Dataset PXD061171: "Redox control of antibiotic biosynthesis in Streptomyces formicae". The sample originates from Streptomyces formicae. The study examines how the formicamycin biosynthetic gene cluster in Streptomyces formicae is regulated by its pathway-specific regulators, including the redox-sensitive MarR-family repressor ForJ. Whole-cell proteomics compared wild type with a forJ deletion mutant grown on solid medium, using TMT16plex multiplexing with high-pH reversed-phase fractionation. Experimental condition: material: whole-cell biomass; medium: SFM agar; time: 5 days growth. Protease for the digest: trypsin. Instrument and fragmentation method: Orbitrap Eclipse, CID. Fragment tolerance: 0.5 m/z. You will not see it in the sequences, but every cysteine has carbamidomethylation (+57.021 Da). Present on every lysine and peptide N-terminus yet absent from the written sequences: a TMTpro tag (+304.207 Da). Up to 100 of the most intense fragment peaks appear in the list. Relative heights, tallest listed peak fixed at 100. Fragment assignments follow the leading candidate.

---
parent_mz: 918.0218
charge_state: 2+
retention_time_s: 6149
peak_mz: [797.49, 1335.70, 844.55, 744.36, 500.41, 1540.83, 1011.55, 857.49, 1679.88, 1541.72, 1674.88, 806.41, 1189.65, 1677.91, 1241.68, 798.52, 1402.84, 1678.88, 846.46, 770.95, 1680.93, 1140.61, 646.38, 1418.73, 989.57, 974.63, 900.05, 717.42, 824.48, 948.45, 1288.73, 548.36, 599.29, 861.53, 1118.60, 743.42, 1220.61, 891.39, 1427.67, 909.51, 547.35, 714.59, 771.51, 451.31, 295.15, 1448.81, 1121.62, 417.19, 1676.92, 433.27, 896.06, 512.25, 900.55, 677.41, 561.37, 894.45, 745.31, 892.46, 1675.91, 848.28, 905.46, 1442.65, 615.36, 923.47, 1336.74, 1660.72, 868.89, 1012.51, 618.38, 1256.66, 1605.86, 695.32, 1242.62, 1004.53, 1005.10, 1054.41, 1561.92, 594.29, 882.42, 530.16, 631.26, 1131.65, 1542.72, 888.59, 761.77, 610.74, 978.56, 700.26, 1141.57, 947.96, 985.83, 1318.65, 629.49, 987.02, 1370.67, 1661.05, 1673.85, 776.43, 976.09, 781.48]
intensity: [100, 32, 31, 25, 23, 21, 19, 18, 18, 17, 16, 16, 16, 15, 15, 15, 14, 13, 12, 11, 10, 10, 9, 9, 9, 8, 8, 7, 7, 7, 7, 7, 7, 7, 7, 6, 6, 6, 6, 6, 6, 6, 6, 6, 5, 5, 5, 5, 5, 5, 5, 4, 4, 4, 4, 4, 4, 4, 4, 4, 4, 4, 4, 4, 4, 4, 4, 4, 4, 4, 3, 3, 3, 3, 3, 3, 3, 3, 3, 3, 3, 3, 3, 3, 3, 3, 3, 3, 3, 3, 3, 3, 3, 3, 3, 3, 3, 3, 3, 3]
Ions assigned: 500.41 y4; 615.36 y5 +D; 714.59 y6 +V; 861.53 y7 +F; 989.57 y8 +Q; 1118.60 y9 +E; 1189.65 y10 +A; 1288.73 y11 +V; 1402.84 y12 +N; 433.27 b1 +Q; 547.35 b2 +N; 646.38 b3 +V; 717.42 b4 +A; 846.46 b5 +E; 974.63 b6 +Q; 1121.62 b7 +F; 1220.61 b8 +V; 1335.70 b9 +D; 1448.81 b10 +I; 1561.92 b11 +L; 1661.05 b12 +V; 844.55 y7-NH3; 629.49 b3-NH3; 1318.65 b9-NH3; 618.38 a3; 1336.74 b9 isotope
Matches: {"QNVAEQFVDILVR": 0.99}
Modifications: only the fixed ones | Matched intensity: 29% | Backbone bonds with an ion: 12 of 12 | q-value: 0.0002 | From protein: Pyruvate oxidase [ubiquinone, cytochrome] (KY5_6387, A0A291QIY2) | Protein positions: 4-16 | Species: Streptomyces formicae | Measured neutral mass: 1834.029 Da | Order not fixed by the main ion series: none